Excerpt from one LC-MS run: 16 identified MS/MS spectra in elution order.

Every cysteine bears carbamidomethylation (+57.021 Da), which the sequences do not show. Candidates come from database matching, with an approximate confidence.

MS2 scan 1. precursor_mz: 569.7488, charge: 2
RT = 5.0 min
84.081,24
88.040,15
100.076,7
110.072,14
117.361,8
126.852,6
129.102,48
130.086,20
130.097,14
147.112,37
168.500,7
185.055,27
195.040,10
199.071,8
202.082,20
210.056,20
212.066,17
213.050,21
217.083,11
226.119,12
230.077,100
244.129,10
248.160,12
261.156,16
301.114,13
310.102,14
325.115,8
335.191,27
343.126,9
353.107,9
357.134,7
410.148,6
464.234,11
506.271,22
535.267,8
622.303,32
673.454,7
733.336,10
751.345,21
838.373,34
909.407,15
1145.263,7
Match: DNASESAESTK, probability 0.99
Mods: none
Elemental formula: C43H71N13O23
Source protein: Plant Late Embryo Abundant (LEA) related (lea-1, H2FLL1)
Measured neutral mass: 1137.483 Da
Fragment annotation:
  84.081 K-NH3 immonium
  88.040 a1
  129.102 y1-H2O
  130.086 y1-NH3
  147.112 y1
  199.071 internal-SE-H2O
  202.082 a2
  212.066 b2-H2O
  213.050 b2-NH3
  217.083 internal-SE
  230.077 b2
  248.160 y2
  301.114 b3
  335.191 y3
  464.234 y4
  535.267 y5
  622.303 y6
  733.336 y7-H2O
  751.345 y7
  838.373 y8
  909.407 y9

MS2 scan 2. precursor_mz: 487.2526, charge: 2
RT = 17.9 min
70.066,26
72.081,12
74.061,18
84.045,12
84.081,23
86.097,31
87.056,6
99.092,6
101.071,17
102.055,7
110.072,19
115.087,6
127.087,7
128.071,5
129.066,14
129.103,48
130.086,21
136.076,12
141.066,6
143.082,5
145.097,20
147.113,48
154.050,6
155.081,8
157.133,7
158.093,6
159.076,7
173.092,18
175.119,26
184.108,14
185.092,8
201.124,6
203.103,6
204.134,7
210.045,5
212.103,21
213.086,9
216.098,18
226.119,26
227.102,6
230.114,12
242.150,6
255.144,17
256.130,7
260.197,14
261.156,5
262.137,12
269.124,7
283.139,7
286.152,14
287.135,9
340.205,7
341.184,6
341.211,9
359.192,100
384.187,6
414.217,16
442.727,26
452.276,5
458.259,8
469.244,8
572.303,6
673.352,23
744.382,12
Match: AGTATNVPDK, probability 0.99
Mods: none
Elemental formula: C40H68N12O16
Source protein: Sideroflexin-5 (sfxn-5, Q5FC79)
Measured neutral mass: 972.491 Da
Fragment annotation:
  70.066 P immonium
  72.081 V immonium
  74.061 T immonium
  84.081 K-NH3 immonium
  87.056 N immonium
  101.071 a2
  129.066 b2
  129.103 y1-H2O
  130.086 y1-NH3
  141.066 internal-GT-H2O
  145.097 internal-TA-CO
  147.113 y1
  155.081 internal-TA-H2O
  159.076 internal-GT
  173.092 internal-TA
  185.092 internal-PD-CO
  212.103 b3-H2O
  213.086 internal-PD
  216.098 internal-TN
  230.114 b3
  262.137 y2
  269.124 internal-ATN-H2O
  283.139 b4-H2O
  287.135 internal-ATN
  341.184 y3-H2O
  359.192 y3
  384.187 b5-H2O
  414.217 y8-H2O^2
  442.727 y9-H2O^2
  458.259 y4
  572.303 y5
  673.352 y6
  744.382 y7

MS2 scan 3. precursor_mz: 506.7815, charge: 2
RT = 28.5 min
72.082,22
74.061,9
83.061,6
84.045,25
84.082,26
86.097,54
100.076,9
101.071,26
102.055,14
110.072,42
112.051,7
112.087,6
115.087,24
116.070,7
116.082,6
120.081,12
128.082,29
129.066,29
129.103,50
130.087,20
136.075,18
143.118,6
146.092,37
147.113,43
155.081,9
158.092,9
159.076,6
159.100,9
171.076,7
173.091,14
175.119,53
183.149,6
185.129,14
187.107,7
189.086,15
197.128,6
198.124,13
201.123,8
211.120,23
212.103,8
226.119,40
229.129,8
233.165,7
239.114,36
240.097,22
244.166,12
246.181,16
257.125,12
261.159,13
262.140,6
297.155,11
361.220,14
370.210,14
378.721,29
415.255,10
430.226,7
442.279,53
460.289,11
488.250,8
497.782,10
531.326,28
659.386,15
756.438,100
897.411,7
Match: QQPQAVSVR, probability 0.99
Mods: none
Elemental formula: C42H73N15O14
Source protein: Uncharacterized integrin beta-like protein C05D9.3 (C05D9.3, Q9GYK2)
Measured neutral mass: 1011.548 Da
Fragment annotation:
  72.082 V immonium
  84.045 Q-NH3 immonium
  101.071 a1
  112.087 R-NH3 immonium
  158.092 y1-NH3
  175.119 y1
  229.129 a2
  239.114 b2-H2O
  240.097 b2-NH3
  257.125 b2
  297.155 internal-PQA
  361.220 y3
  370.210 y7-NH3^2
  378.721 y7^2
  442.279 y4-H2O
  460.289 y4
  531.326 y5
  659.386 y6
  756.438 y7

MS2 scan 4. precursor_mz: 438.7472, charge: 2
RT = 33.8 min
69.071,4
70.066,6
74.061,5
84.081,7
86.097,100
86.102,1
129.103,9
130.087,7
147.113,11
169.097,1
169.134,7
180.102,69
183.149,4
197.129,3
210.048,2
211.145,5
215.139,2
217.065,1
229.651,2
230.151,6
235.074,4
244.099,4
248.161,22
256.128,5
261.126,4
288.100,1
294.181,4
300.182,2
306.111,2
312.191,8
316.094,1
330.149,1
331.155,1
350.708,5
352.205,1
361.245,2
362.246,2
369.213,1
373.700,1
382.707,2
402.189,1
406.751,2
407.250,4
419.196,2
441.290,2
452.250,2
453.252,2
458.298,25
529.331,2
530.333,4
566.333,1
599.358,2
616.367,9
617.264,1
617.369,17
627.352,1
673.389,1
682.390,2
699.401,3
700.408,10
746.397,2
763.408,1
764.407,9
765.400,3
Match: IM(ox)SAPLTK, probability 0.99
Mods: oxidation on M2
Elemental formula: C38H69N9O12S
Source protein: Large ribosomal subunit protein uL24 (rpl-26, Q19869)
Measured neutral mass: 875.480 Da
Fragment annotation:
  70.066 P immonium
  74.061 T immonium
  84.081 K-NH3 immonium
  86.097 L/I immonium
  129.103 y1-H2O
  130.087 y1-NH3
  147.113 y1
  169.097 internal-AP
  183.149 internal-PL-CO
  197.129 b2-CH4SO
  211.145 internal-PL
  215.139 internal-LT
  217.065 internal-M(ox)S-H2O
  229.651 y4^2
  230.151 y2-H2O
  235.074 internal-M(ox)S
  248.161 y2
  256.128 internal-SAP
  261.126 b2
  288.100 internal-M(ox)SA-H2O
  294.181 internal-PLT-H2O
  306.111 internal-M(ox)SA
  312.191 internal-PLT
  330.149 b3-H2O
  361.245 y3
  369.213 internal-SAPL
  419.196 b4
  452.250 b5-CH4SO
  458.298 y4
  529.331 y5
  616.367 y6
  699.401 y7-CH4SO
  763.408 y7

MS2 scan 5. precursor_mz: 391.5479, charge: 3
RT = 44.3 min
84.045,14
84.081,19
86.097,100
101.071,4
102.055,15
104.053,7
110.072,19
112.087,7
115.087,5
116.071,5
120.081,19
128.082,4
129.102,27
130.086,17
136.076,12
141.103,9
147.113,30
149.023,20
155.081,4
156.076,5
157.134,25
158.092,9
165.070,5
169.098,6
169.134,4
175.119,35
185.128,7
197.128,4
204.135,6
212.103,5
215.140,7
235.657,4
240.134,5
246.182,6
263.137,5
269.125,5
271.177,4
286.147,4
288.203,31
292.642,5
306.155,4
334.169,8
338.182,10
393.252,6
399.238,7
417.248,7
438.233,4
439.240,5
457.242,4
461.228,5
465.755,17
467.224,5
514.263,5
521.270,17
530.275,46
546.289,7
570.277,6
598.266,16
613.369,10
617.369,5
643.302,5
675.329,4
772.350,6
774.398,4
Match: LERVEEELR, probability 0.99
Mods: none
Elemental formula: C49H85N15O18
Source protein: Tropomyosin isoforms a/b/d/f (lev-11, Q22866)
Measured neutral mass: 1171.622 Da
Fragment annotation:
  84.045 E-H2O immonium
  86.097 L/I immonium
  102.055 E immonium
  112.087 R-NH3 immonium
  158.092 y1-NH3
  175.119 y1
  215.140 a2
  271.177 y2-NH3
  288.203 y2
  399.238 b3
  417.248 y3
  457.242 y7-NH3^2
  465.755 y7^2
  514.263 internal-ERVE
  521.270 y8-H2O^2
  530.275 y8^2
  546.289 y4
  675.329 y5
  774.398 y6

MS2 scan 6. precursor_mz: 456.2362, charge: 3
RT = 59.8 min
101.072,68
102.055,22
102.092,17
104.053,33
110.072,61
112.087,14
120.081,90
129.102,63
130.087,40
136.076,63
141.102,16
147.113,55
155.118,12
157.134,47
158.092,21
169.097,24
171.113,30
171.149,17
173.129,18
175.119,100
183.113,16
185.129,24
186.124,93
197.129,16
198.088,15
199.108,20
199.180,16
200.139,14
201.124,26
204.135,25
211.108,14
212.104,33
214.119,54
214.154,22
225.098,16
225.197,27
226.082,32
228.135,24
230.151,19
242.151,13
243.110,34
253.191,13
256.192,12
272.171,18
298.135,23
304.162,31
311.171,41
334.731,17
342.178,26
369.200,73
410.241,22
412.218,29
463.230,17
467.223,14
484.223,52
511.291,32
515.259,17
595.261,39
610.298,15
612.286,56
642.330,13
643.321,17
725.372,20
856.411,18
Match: TPNVVMIQDGHR, probability 0.99
Mods: none
Elemental formula: C57H95N19O18S
Source protein: Hypoxia up-regulated protein 1 (CELE_T24H7.2, Q22758)
Measured neutral mass: 1365.687 Da
Fragment annotation:
  101.072 Q immonium
  104.053 M immonium
  110.072 H immonium
  112.087 R-NH3 immonium
  158.092 y1-NH3
  171.113 a2
  175.119 y1
  199.108 b2
  298.135 y5-NH3^2
  311.171 internal-PNV
  369.200 y3
  410.241 internal-PNVV
  412.218 b4
  484.223 y4
  511.291 b5
  595.261 y5-NH3
  612.286 y5
  642.330 b6
  725.372 y6
  856.411 y7

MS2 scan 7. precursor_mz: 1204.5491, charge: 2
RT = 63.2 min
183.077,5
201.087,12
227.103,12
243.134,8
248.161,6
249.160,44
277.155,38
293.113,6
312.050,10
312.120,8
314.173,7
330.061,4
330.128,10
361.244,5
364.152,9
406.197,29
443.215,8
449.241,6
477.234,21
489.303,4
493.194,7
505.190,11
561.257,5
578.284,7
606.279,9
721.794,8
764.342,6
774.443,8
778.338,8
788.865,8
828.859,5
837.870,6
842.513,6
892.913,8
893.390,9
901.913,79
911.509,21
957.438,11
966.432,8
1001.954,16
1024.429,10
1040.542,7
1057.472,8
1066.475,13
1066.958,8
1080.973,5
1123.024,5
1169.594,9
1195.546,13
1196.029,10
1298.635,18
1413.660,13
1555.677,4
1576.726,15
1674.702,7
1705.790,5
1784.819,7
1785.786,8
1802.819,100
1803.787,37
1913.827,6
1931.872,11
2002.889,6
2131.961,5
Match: YLEAEPEYDEEEHREQITK, probability 0.99
Mods: none
Elemental formula: C104H154N26O40
Source protein: Vitellogenin-6 (vit-6, P18948)
Measured neutral mass: 2407.084 Da
Fragment annotation:
  183.077 internal-EA-H2O
  201.087 internal-EA
  227.103 internal-EP
  243.134 internal-LE
  248.161 y2
  249.160 a2
  277.155 b2
  293.113 internal-EY
  312.120 internal-EAE-H2O
  314.173 internal-LEA
  330.128 internal-EAE
  361.244 y3
  406.197 b3
  443.215 internal-LEAE
  449.241 a4
  477.234 b4
  489.303 y4
  505.190 internal-PEYD
  578.284 a5
  606.279 b5
  774.443 y6
  788.865 y12^2
  892.913 y14-H2O^2
  893.390 y14-NH3^2
  901.913 y14^2
  911.509 y7
  957.438 y15-H2O^2
  966.432 y15^2
  1001.954 y16^2
  1024.429 b16^2
  1040.542 y8
  1057.472 y17-H2O^2
  1066.475 y17^2
  1080.973 b17^2
  1123.024 y18^2
  1169.594 y9
  1195.546 p-H2O^2
  1196.029 p-NH3^2
  1298.635 y10
  1413.660 y11
  1576.726 y12
  1784.819 y14-H2O
  1785.786 y14-NH3
  1802.819 y14
  1931.872 y15
  2002.889 y16
  2131.961 y17

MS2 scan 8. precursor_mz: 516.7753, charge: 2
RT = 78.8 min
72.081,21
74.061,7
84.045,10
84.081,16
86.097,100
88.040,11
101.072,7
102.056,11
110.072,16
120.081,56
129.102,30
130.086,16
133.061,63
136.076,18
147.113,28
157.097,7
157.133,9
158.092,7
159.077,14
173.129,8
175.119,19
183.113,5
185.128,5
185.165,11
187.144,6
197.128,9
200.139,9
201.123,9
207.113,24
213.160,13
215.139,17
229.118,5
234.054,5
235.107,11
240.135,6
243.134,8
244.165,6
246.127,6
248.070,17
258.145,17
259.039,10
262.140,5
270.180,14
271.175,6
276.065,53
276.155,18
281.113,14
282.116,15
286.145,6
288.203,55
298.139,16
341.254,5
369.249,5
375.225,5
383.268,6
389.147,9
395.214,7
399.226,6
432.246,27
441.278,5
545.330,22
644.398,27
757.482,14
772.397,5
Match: DCIVIGVEK, probability 0.99
Mods: only the fixed ones
Elemental formula: C44H77N11O15S
Source protein: Proteasome subunit alpha type-7 (pas-4, Q95005)
Measured neutral mass: 1031.536 Da
Fragment annotation:
  72.081 V immonium
  84.045 E-H2O immonium
  84.081 K-NH3 immonium
  86.097 L/I immonium
  88.040 a1
  102.056 E immonium
  129.102 y1-H2O
  130.086 y1-NH3
  147.113 y1
  248.070 a2
  258.145 y2-H2O
  270.180 internal-VIG
  276.065 b2
  276.155 y2
  369.249 internal-VIGV
  375.225 y3
  383.268 internal-IVIG
  389.147 b3
  399.226 internal-IGVE
  432.246 y4
  545.330 y5
  644.398 y6
  757.482 y7

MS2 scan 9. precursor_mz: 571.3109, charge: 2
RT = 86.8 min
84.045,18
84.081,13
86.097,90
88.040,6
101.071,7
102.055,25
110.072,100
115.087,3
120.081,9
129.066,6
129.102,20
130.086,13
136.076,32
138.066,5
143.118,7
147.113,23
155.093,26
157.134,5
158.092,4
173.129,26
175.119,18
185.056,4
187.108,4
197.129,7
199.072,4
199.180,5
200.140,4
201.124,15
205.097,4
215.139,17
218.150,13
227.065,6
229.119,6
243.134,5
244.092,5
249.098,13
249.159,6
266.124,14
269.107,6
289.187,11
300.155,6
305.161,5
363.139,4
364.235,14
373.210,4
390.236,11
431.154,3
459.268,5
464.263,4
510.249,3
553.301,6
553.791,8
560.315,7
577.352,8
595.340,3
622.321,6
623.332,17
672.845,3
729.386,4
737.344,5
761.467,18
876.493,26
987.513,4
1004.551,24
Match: HQDAILAAFR, probability 0.99
Mods: none
Elemental formula: C51H80N16O14
Source protein: Polysaccharide biosynthesis domain-containing protein (CELE_Y54E5A.5, Q9XWK2)
Measured neutral mass: 1140.607 Da
Fragment annotation:
  84.045 Q-NH3 immonium
  86.097 L/I immonium
  88.040 D immonium
  101.071 Q immonium
  110.072 H immonium
  120.081 F immonium
  158.092 y1-NH3
  175.119 y1
  244.092 internal-QD
  249.098 b2-NH3
  266.124 b2
  300.155 internal-DAI
  305.161 y2-NH3
  363.139 b3-H2O
  464.263 y4
  560.315 y5-NH3
  761.467 y7
  876.493 y8
  1004.551 y9

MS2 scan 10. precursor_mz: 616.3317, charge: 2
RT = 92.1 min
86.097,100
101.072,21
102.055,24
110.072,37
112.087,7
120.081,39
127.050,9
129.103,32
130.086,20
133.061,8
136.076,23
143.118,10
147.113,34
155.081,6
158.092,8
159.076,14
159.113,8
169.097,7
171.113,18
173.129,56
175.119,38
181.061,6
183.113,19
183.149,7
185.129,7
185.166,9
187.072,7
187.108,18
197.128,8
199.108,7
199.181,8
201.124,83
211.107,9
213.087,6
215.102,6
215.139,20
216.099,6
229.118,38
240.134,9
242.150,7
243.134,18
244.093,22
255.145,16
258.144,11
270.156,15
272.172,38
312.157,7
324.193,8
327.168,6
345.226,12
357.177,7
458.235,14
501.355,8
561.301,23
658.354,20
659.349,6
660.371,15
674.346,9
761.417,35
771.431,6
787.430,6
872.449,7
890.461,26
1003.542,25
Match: EVLETVSEGLR, probability 0.99
Mods: none
Elemental formula: C52H90N14O20
Measured neutral mass: 1230.649 Da
Fragment annotation:
  86.097 L/I immonium
  102.055 a1
  112.087 R-NH3 immonium
  158.092 y1-NH3
  175.119 y1
  201.124 a2
  211.107 b2-H2O
  229.118 b2
  324.193 b3-H2O
  345.226 y3
  561.301 y5
  660.371 y6
  761.417 y7
  872.449 y8-H2O
  890.461 y8
  1003.542 y9

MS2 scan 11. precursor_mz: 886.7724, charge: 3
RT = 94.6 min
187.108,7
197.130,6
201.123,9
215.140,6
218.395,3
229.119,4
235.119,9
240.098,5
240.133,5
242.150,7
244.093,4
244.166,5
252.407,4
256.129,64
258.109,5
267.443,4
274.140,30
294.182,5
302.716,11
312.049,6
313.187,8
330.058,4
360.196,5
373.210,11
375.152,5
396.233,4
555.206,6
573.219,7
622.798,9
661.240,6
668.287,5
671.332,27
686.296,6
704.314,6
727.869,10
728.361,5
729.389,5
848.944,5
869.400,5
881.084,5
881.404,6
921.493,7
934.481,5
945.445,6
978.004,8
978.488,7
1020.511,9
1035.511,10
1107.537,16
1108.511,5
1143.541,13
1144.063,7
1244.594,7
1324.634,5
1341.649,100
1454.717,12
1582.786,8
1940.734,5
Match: SSVVSEDSTALQIPHSSSSAQSLNAR, probability 0.90
Mods: none
Elemental formula: C108H180N34O44
Source protein: Golgin subfamily A conserved domain-containing protein (golg-2, Q19989)
Measured neutral mass: 2657.295 Da
Fragment annotation:
  187.108 internal-SV
  201.123 internal-SL
  235.119 internal-PH
  242.150 internal-LQ
  256.129 b3-H2O
  274.140 b3
  313.187 internal-ALQ
  360.196 y3
  373.210 b4
  375.152 internal-DSTA
  622.798 y12^2
  671.332 y13^2
  686.296 b7-H2O
  704.314 b7
  727.869 y14^2
  881.084 p-NH3^3
  934.481 y18^2
  978.004 y19^2
  1020.511 y10
  1035.511 y20^2
  1107.537 y11
  1143.541 y22^2
  1244.594 y12
  1324.634 y13-NH3
  1341.649 y13
  1454.717 y14
  1582.786 y15

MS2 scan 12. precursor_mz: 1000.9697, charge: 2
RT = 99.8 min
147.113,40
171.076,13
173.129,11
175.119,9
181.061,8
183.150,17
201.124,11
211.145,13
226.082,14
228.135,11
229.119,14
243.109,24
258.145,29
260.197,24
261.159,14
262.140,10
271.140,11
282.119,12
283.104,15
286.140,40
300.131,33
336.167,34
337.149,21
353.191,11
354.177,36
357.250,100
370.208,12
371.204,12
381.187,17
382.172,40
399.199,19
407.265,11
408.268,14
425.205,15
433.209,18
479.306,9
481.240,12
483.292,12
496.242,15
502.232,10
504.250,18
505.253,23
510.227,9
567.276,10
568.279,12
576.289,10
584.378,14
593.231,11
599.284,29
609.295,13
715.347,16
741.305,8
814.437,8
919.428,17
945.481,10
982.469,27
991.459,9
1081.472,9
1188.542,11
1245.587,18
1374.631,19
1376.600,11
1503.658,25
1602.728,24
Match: QNGVVEEGNEMDDNIPLK, probability 0.99
Mods: none
Elemental formula: C82H133N23O33S
Source protein: MFS domain-containing protein (mct-4, H2L0E6)
Measured neutral mass: 1999.925 Da
Fragment annotation:
  147.113 y1
  183.150 internal-IP-CO
  201.124 internal-VE-CO
  211.145 internal-IP
  226.082 b2-NH3
  228.135 internal-NI
  229.119 internal-VE
  243.109 b2
  260.197 y2
  271.140 internal-NGV
  282.119 b3-H2O
  283.104 b3-NH3
  300.131 b3
  357.250 y3
  370.208 internal-NGVV
  371.204 a4
  381.187 b4-H2O
  382.172 b4-NH3
  399.199 b4
  481.240 b5-NH3
  584.378 y5
  609.295 b6-H2O
  814.437 y7
  945.481 y8
  1188.542 y10
  1245.587 y11
  1374.631 y12
  1503.658 y13
  1602.728 y14

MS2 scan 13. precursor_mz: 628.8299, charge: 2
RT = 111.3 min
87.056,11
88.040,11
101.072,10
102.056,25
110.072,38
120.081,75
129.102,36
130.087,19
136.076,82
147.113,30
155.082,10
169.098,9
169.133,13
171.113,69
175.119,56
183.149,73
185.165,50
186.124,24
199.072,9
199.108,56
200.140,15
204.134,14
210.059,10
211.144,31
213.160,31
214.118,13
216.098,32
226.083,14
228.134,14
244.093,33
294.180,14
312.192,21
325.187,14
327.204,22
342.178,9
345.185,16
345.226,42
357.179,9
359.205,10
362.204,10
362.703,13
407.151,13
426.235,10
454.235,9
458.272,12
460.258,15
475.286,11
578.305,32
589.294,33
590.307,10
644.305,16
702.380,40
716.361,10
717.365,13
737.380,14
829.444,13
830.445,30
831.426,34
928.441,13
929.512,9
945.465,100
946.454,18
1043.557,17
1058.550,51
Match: TPLNEIEDAVR, probability 0.99
Mods: none
Elemental formula: C53H89N15O20
Source protein: Nuclear anchorage protein 1 (anc-1, Q9N4M4)
Measured neutral mass: 1255.645 Da
Fragment annotation:
  87.056 N immonium
  88.040 D immonium
  102.056 E immonium
  171.113 a2
  175.119 y1
  199.108 b2
  294.180 b3-H2O
  312.192 b3
  325.187 internal-PLN
  345.226 y3
  357.179 internal-LNE
  426.235 b4
  578.305 y10^2
  589.294 y5
  702.380 y6
  831.426 y7
  928.441 y8-NH3
  945.465 y8
  1058.550 y9

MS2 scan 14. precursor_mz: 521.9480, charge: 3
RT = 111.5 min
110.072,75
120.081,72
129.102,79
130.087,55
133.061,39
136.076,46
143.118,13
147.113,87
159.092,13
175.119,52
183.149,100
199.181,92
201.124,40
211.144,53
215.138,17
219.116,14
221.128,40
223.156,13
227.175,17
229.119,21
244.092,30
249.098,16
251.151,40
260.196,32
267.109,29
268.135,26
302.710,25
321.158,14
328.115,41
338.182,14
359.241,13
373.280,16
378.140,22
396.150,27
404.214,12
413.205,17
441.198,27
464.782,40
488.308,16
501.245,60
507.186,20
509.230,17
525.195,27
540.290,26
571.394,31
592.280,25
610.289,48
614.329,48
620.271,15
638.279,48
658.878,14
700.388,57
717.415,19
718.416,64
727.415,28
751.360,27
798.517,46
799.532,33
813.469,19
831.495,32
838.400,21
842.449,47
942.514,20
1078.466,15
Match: LLEEHEIPDDILK, probability 0.99
Mods: none
Elemental formula: C70H114N16O24
Source protein: SWI/SNF chromatin remodeling complex core catalytic subunit swsn-4 (swsn-4, G5EF53)
Measured neutral mass: 1562.822 Da
Fragment annotation:
  110.072 H immonium
  129.102 y1-H2O
  130.087 y1-NH3
  147.113 y1
  199.181 a2
  227.175 b2
  260.196 y2
  328.115 internal-PDD
  373.280 y3
  378.140 internal-EEH-H2O
  396.150 internal-EEH
  441.198 internal-IPDD
  488.308 y4
  525.195 internal-EEHE
  540.290 y9^2
  700.388 y6
  751.360 b6
  813.469 y7
  942.514 y8

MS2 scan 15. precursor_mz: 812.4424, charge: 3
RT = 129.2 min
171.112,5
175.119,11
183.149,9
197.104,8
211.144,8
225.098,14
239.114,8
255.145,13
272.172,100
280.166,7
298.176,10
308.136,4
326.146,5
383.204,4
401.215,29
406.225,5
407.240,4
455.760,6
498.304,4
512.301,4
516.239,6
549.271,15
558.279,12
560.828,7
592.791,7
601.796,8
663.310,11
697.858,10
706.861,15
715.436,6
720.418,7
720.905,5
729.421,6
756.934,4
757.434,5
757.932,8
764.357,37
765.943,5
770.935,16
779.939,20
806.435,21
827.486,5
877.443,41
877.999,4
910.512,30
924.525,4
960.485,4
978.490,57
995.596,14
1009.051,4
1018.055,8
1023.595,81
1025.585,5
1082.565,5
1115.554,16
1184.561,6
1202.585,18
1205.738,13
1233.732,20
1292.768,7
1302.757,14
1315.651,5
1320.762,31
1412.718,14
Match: VAAQLRGDVLPLSHTITFDEPR, probability 0.99
Mods: none
Elemental formula: C108H175N31O33
Source protein: Large ribosomal subunit protein eL13 (rpl-13, P91128)
Measured neutral mass: 2434.305 Da
Fragment annotation:
  171.112 b2
  175.119 y1
  183.149 internal-LP-CO
  197.104 internal-SH-CO
  211.144 internal-LP
  225.098 internal-SH
  239.114 internal-HT
  255.145 y2-NH3
  272.172 y2
  280.166 internal-PLS-H2O
  298.176 internal-PLS
  308.136 internal-SHT-H2O
  326.146 internal-SHT
  383.204 y3-H2O
  401.215 y3
  406.225 b8^2
  455.760 b9^2
  512.301 b10^2
  516.239 y4
  549.271 y9-H2O^2
  558.279 y9^2
  560.828 b11^2
  592.791 y10-H2O^2
  601.796 y10^2
  663.310 y5
  697.858 y12-H2O^2
  706.861 y12^2
  720.905 b14-NH3^2
  729.421 b14^2
  764.357 y6
  770.935 b15-H2O^2
  779.939 b15^2
  806.435 p-H2O^3
  877.443 y7
  877.999 b17-H2O^2
  910.512 b9
  960.485 y8-H2O
  978.490 y8
  995.596 a10
  1009.051 b19-H2O^2
  1018.055 b19^2
  1023.595 b10
  1082.565 b20^2
  1115.554 y9
  1184.561 y10-H2O
  1202.585 y10
  1205.738 a12
  1233.732 b12
  1292.768 a13
  1302.757 b13-H2O
  1320.762 b13
  1412.718 y12

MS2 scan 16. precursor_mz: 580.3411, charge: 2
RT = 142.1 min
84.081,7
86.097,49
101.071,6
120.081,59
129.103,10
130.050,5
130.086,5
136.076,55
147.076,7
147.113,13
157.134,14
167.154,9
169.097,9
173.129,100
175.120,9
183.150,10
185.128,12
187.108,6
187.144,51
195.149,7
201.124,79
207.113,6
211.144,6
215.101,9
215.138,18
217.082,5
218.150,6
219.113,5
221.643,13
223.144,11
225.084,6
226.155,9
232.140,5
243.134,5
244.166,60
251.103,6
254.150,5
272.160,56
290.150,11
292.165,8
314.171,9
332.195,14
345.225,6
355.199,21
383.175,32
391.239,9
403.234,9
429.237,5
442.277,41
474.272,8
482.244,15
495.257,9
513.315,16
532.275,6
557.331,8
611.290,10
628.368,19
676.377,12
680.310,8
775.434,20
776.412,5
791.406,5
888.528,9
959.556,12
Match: SLALFAALEPK, probability 0.99
Mods: none
Elemental formula: C55H90N12O15
Source protein: NADH dehydrogenase [ubiquinone] 1 alpha subcomplex assembly factor 3 (nuaf-3, Q93931)
Measured neutral mass: 1158.668 Da
Fragment annotation:
  84.081 K-NH3 immonium
  86.097 L/I immonium
  120.081 F immonium
  129.103 y1-H2O
  130.086 y1-NH3
  147.113 y1
  157.134 internal-LA-CO
  173.129 a2
  185.128 internal-LA
  201.124 b2
  215.138 internal-LE-CO
  219.113 internal-FA
  226.155 y2-H2O
  243.134 internal-LE
  244.166 y2
  254.150 b3-H2O
  272.160 b3
  290.150 internal-FAA
  314.171 internal-ALE
  332.195 internal-ALF
  355.199 y3-H2O
  403.234 internal-ALFA
  557.331 y5
  628.368 y6
  775.434 y7
  959.556 y9

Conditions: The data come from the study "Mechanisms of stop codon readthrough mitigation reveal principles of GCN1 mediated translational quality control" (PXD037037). Species listed for the study: Caenorhabditis elegans and Homo sapiens. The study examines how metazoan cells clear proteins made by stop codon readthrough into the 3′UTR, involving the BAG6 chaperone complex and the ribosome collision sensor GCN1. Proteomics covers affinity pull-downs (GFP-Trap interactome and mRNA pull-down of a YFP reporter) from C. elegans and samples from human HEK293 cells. Enzyme: trypsin. The instrument in this experiment was Q Exactive HF; ions were fragmented by HCD.